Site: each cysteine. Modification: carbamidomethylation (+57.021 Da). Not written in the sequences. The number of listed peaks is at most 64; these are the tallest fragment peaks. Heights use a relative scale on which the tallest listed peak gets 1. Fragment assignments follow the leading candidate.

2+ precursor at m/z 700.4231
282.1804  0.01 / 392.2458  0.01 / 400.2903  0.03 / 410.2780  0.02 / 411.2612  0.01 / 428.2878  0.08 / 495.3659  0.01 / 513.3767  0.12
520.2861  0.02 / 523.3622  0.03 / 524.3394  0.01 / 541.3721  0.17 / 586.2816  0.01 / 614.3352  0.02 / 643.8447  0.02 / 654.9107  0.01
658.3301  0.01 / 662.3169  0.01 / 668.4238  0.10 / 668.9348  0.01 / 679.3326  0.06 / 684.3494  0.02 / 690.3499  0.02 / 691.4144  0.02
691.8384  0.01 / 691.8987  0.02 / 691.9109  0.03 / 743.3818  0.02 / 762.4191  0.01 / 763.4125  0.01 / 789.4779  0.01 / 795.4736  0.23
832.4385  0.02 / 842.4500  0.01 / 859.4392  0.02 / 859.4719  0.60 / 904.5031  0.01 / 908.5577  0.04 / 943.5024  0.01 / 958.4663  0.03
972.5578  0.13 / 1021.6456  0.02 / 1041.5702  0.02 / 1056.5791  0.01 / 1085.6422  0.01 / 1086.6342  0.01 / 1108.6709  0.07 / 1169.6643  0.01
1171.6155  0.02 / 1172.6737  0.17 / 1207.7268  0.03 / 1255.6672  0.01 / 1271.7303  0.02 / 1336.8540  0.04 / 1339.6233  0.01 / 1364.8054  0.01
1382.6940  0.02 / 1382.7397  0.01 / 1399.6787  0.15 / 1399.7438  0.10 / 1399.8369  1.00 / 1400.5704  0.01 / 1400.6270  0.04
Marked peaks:
mz,ion
1399.8369,p
859.4719,y7
795.4736,y7-CH4SO
541.3721,b5
1172.6737,y10
972.5578,y8
513.3767,a5
668.4238,p-CH4SO++
428.2878,b4
1108.6709,y10-CH4SO
908.5577,y8-CH4SO
400.2903,a4
523.3622,b5-H2O
691.9109,p-NH3++
691.4144,p-H2O++
1021.6456,y9-CH4SO
410.2780,b4-H2O
842.4500,y7-NH3
1085.6422,y9
762.4191,y6
411.2612,b4-NH3
Candidate: KVSIIPLEM[+15.9949]VVR - 0.99
PTMs: oxidation on M9
Chemical formula: C63H114N16O17S
Explained intensity: 75%
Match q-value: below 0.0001
Taxon: Chryseobacterium nematophagum
Measured neutral mass: 1398.832 Da
Order taken from the database: K1-V2, L7-R12

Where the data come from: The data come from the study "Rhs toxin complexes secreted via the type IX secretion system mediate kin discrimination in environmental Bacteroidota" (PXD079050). Source organism: Chryseobacterium nematophagum. The sample: material: culture supernatant (secreted proteins); time: overnight culture; extract: TCA precipitation. Proteolytic enzyme: trypsin. Acquisition instrument: timsTOF HT.